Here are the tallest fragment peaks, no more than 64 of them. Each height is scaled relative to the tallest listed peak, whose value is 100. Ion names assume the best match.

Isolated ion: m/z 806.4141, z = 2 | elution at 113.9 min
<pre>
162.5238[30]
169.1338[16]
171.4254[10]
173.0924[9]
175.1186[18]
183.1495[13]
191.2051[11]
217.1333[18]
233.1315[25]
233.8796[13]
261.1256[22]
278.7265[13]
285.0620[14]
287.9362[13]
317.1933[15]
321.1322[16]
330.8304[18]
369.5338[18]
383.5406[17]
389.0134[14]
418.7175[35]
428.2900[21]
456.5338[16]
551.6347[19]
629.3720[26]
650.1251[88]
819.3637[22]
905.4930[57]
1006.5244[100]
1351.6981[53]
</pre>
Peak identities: 175.1186 (y1 +R); 629.3720 (y6); 1006.5244 (y9 +TFE); 1351.6981 (y12 +MTL); 261.1256 (b2 +M(ox)I); 233.1315 (a2)
Rank 1: M(ox)IMTLTFEGVQAVR
Match confidence: fairly high, 90%
Next best: n/a
PTMs: oxidation on M1
Error: -1.5 ppm
Intensity explained: 32%
Backbone bonds with an ion: 4 of 13
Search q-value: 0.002
Source protein: Fatty acid binding protein 7, brain, a (fabp7a, A0A6P6NXE5)
Position in protein: 114-127
Precursor neutral mass: 1610.814 Da
Stretches of unproven order: M1-I2, M3-L5, T6-E8, G9-V13

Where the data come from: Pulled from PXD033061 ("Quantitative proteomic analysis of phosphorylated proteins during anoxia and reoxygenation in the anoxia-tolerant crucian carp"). Taxon: Carassius carassius. Experimental condition: material: brain; extract: phosphopeptides (TiO2 enrichment). Peptides were produced with trypsin as the protease. Run on Q Exactive.